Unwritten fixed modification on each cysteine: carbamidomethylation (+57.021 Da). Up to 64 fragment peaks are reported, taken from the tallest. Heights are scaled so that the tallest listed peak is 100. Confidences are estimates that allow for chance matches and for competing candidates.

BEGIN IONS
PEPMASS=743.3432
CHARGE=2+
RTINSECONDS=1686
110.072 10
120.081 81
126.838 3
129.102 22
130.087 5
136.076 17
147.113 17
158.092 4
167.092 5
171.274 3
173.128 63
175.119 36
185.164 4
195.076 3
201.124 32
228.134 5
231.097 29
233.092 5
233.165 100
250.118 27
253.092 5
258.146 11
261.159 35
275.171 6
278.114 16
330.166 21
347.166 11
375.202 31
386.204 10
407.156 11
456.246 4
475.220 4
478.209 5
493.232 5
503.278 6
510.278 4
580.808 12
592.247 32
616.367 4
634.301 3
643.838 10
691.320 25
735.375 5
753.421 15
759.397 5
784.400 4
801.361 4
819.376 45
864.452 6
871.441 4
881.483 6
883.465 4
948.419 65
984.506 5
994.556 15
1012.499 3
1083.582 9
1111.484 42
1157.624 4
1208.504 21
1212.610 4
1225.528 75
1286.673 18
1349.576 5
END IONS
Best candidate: FINYEQVNMGDR
ID confidence: 0.99
Alternatives: nothing close
Mods: none
Molecular formula: C64H96N18O21S
Theoretical neutral mass: 1484.6718 Da
Explained intensity: 62%
Cleavages seen: 9 of 11
Protein's organism: Homo sapiens
Precursor neutral mass: 1484.672 Da
Order not fixed by the main ion series: F1-I2, G10-D11
Peak identities: 120.081 -> Imm-F | 136.076 -> Imm-Y | 158.092 -> y1-NH3 | 175.119 -> y1 | 228.134 -> int. IN | 233.165 -> a2 | 250.118 -> int. NY-CO | 261.159 -> b2 | 278.114 -> int. NY | 347.166 -> y3 | 375.202 -> b3 | 407.156 -> int. NYE | 478.209 -> y4 | 592.247 -> y5 | 691.320 -> y6 | 801.361 -> y7-H2O | 819.376 -> y7 | 948.419 -> y8 | 1111.484 -> y9 | 1208.504 -> y10-NH3 | 1225.528 -> y10
Probably co-isolated: TVEYLQHIVEQK [z=2] - 147.113 -> y1 | 201.124 -> b2 | 275.171 -> y2 | 330.166 -> b3 | 493.232 -> b4 | 503.278 -> y4 | 616.367 -> y5 | 753.421 -> y6 | 881.483 -> y7 | 1083.582 -> b9 | 1157.624 -> y9 | 1286.673 -> y10

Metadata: The origin of the sample is Homo sapiens. Experimental condition: run type: fraction series; strain: Hep3B; material: cells; health: hepatocellular carcinoma; method: Q Exactive, data-dependent LC-MS/MS; fraction: fraction 7. Fragmentation method: HCD.